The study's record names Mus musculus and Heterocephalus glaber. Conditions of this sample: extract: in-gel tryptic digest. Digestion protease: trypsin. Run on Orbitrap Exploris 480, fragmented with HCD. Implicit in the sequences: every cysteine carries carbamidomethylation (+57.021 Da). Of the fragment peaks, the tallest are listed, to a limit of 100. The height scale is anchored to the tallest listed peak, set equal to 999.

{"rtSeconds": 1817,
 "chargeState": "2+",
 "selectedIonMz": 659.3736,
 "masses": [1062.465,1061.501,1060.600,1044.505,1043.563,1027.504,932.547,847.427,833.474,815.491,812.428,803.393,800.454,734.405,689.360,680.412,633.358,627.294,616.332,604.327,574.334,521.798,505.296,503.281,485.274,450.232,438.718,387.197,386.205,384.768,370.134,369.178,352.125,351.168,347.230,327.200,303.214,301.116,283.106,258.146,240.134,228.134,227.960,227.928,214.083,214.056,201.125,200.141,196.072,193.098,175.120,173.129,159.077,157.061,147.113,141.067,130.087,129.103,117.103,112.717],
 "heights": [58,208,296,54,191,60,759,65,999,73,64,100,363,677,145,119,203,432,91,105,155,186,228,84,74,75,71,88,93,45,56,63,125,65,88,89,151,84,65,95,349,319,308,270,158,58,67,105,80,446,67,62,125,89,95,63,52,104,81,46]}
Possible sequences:
1. GTVQVVTQGTSLK 0.99
Molecular formula: C56H100N16O20
Precursor error: +2.0 ppm
Backbone bonds with an ion: 9 of 12
Protein's organism: Heterocephalus glaber
Order not shown by the fragments: G1-T2, G9-T10, S11-L12
Peak labels: y8 at 833.474 | y9 at 932.547 | y7 at 734.405 | b3-18 at 240.134 | internal VQ at 228.134 | y10 at 1060.600 | y5 at 505.296 | y6 at 633.358 | y10-18^2+ at 521.798 | b2 at 159.077 | internal VQ-28 at 200.141 | y1-18 at 129.103 | b3 at 258.146 | y1 at 147.113 | b4 at 386.205 | y6-17 at 616.332 | internal VQV at 327.200 | y3 at 347.230 | b5 at 485.274 | internal TV at 201.125 | b4-17 at 369.178 | b2-18 at 141.067 | internal TV-28 at 173.129 | y1-17 at 130.087